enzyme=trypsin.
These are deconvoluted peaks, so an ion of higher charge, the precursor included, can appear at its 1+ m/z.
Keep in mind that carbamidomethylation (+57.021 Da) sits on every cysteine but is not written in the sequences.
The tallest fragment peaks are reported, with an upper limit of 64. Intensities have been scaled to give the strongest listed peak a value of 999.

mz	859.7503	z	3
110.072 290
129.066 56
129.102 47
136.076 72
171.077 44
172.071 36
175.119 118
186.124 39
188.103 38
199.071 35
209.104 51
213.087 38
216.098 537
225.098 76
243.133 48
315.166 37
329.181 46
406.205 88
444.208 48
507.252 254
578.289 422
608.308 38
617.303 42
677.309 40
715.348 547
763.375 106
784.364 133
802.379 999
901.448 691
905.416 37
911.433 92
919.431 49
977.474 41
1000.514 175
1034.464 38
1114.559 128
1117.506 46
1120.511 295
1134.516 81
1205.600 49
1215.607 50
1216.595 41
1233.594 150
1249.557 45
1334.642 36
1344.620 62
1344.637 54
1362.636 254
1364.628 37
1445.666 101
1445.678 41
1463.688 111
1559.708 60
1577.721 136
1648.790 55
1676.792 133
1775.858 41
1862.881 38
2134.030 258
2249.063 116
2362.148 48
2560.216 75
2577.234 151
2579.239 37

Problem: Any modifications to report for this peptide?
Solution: No reportable modification.

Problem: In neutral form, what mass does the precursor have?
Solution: Neutral mass = 3 × (m/z − 1.00728) = 2576.229 Da.

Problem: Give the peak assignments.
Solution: 175.119: y1 | 406.205: y4 | 507.252: y5 | 578.289: y6 | 715.348: y7 | 802.379: y8 | 901.448: y9 | 1000.514: y10 | 1114.559: y11 | 1215.607: y12 | 608.308: y12 2+ | 2134.030: y19 | 2249.063: y20 | 2362.148: y21 | 216.098: b2 | 329.181: b3 | 444.208: b4 | 763.375: b6 | 1120.511: b9 | 1233.594: b10 | 617.303: b10 2+ | 1362.636: b11 | 1463.688: b12 | 1577.721: b13 | 1676.792: b14 | 1775.858: b15 | 1862.881: b16 | 784.364: y8-H2O | 977.474: y18-NH3 2+ | 199.071: b2-NH3 | 1344.620: b11-H2O | 1445.678: b12-H2O | 1559.708: b13-H2O | 188.103: a2 | 1205.600: a10 | 1334.642: a11 | 1648.790: a14 | 2577.234: parent | 209.104: internal HA | 225.098: internal SH | 243.133: internal EL | 315.166: internal TNV | 110.072: imm(H) | 136.076: imm(Y)

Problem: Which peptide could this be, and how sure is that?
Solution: TNIDYRPMELETNVVSHATGSSR
Confidence in the match: 99%

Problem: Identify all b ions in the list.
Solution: b2, b3, b4, b6, b9, b10, b11, b12, b13, b14, b15 and b16.